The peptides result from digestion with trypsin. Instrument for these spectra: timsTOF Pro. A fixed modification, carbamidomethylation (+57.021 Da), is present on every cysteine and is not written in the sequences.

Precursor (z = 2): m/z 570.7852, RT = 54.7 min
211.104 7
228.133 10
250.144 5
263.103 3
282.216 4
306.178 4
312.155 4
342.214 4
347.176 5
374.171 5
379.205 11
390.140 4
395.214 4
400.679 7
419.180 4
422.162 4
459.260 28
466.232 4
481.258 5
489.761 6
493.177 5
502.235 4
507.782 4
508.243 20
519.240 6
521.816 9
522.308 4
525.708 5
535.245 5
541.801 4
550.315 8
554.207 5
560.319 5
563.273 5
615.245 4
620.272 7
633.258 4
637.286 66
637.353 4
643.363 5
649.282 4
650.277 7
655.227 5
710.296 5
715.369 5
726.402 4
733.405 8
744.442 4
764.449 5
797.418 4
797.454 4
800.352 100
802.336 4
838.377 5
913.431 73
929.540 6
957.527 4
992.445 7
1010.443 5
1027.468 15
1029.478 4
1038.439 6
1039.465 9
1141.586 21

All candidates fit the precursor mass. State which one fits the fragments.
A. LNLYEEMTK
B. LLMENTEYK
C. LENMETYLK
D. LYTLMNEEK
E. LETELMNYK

A
How many b and y ions does each candidate match? 8 for A, 1 for B, 1 for C, 3 for D and 1 for E.

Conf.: 0.99
Labelled peaks: 211.104 -> b2-NH3+, 228.133 -> b2+, 379.205 -> y3+, 400.679 -> y6++, 508.243 -> y4+, 620.272 -> y5-NH3+, 637.286 -> y5+, 800.352 -> y6+, 913.431 -> y7+, 1010.443 -> y8-NH3+, 1027.468 -> y8+